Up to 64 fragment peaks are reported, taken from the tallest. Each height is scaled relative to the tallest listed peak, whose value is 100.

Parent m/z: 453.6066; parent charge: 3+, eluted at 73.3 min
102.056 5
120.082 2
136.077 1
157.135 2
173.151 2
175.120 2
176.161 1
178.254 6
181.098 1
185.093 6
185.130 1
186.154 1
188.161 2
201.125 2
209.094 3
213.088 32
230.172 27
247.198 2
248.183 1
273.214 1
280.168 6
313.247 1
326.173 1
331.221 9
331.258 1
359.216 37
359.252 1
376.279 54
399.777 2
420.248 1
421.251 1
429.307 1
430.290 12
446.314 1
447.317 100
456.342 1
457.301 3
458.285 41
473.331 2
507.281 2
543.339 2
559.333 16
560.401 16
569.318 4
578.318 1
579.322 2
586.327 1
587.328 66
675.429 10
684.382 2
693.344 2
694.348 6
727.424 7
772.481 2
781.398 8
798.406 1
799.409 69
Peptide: (+229.16)-EVEPDIAK(+229.16)
Estimated probability: 99%
Close rivals: none
Modified residues: a TMT 6/10/11-plex tag on the N-terminus and a TMT 6/10/11-plex tag on K8
Theoretical neutral mass: 1357.7859 Da
Error: +8.9 ppm
Explained intensity: 88%
Cleavages seen: 7 of 7
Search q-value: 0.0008
Protein: 4Fe-4S ferredoxin-type domain-containing protein (Dhaf_2910, B8FYL0)
Neutral mass: 1357.798 Da
Residues whose order the peaks leave open: none
Fragment assignments:
102.056 5 imm. E
120.082 2 ?
136.077 1 ?
157.135 2 int(IA-CO)
173.151 2 ?
175.120 2 ?
176.161 1 ?
178.254 6 ?
181.098 1 ?
185.093 6 int(PD-CO)
185.130 1 int(IA)
186.154 1 ?
188.161 2 ?
201.125 2 ?
209.094 3 ?
213.088 32 int(PD)
230.172 27 whole tag
247.198 2 ?
248.183 1 ?
273.214 1 ?
280.168 6 ?
313.247 1 ?
326.173 1 int(VEP)
331.221 9 a1
331.258 1 ?
359.216 37 b1
359.252 1 y1-NH3
376.279 54 y1
399.777 2 ?
420.248 1 ?
421.251 1 ?
429.307 1 y2-H2O
430.290 12 a2
446.314 1 ?
447.317 100 y2
456.342 1 ?
457.301 3 ?
458.285 41 b2
473.331 2 ?
507.281 2 ?
543.339 2 ?
559.333 16 a3
560.401 16 y3
569.318 4 b3-H2O
578.318 1 ?
579.322 2 ?
586.327 1 ?
587.328 66 b3
675.429 10 y4
684.382 2 b4
693.344 2 ?
694.348 6 ?
727.424 7 ?
772.481 2 y5
781.398 8 b5-H2O
798.406 1 ?
799.409 69 b5

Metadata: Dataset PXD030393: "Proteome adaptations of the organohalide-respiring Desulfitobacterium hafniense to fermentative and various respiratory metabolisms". The biological material was derived from Desulfitobacterium hafniense DCB-2. Experimental condition: strain: DCB-2; material: cells; extract: OFF-Gel peptide fraction; fraction: 01. The digestion used trypsin. Tandem mass spectra were obtained on Orbitrap Fusion Lumos by means of HCD fragmentation.